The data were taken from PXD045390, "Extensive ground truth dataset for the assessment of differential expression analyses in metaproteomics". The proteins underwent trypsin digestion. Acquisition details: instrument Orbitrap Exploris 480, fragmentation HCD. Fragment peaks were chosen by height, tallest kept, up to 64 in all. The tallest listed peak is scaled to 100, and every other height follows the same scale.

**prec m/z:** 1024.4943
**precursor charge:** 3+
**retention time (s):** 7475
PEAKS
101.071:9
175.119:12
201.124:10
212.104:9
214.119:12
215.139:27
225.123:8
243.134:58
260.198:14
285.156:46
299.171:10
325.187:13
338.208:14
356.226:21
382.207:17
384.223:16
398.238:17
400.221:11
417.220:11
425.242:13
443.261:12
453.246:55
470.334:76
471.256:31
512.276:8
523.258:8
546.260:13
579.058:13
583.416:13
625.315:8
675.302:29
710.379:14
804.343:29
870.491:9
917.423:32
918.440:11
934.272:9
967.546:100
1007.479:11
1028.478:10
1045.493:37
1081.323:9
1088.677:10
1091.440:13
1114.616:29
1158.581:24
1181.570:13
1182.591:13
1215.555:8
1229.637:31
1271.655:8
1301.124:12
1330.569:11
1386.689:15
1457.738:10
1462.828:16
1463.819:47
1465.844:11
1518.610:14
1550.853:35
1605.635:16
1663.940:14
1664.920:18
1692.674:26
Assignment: AVQTAPAAPMTAIDEM[Oxidation]ADLLQLEEENQR (prob. 55%) / AVQTAPAAPM[Oxidation]TAIDEMADLLQLEEENQR (prob. 45%)
Neutral mass: 3070.461 Da
Peak assignments, assuming the first:
imm. Q	101.071
y1	175.119
b3	299.171
b4-H2O	382.207
b4	400.221
y3	417.220
a5	443.261
b5-H2O	453.246
b5	471.256
y8++	523.258
y4	546.260
y5	675.302
b8	710.379
y6	804.343
y7	917.423
y8-NH3	1028.478
y8	1045.493
y9	1158.581
y20++	1181.570
y10	1271.655
y23++	1301.124
y11	1386.689
y12	1457.738